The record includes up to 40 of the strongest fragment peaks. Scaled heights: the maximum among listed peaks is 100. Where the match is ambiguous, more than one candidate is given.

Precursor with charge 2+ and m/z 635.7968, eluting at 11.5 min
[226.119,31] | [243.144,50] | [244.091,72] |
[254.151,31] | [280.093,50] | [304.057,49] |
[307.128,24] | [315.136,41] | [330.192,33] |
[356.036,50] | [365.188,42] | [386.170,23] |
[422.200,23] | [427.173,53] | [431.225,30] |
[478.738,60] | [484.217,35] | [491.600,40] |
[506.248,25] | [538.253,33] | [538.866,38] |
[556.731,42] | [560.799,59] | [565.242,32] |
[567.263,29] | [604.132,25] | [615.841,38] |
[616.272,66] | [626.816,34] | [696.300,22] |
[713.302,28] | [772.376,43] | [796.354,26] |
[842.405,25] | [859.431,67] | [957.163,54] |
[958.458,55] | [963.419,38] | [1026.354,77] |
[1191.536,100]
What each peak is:
- b3, 244.09
- y9, 859.43
- y10^2, 478.74
- y8, 772.38
- b4, 315.14
- y9-NH3, 842.41
Call: GGEAPSAAGEEAKP [strong, 90%]
Mods: none
Formula: C52H83N15O22
From protein: Co-chaperone protein p23 (CFC21_010205, A0A9R1IUH5)
Measured neutral mass: 1269.579 Da
Residues the ladder does not order: G1-E3, A7-P14

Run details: The analysed material came from Triticum aestivum. Sample details: strain: Kazanskaya Yubileinaya; material: root tips; extract: water-soluble proteins, in-gel trypsin digest of excised gel band. Peptides were generated by digestion with trypsin. MS instrument: timsTOF Pro 2.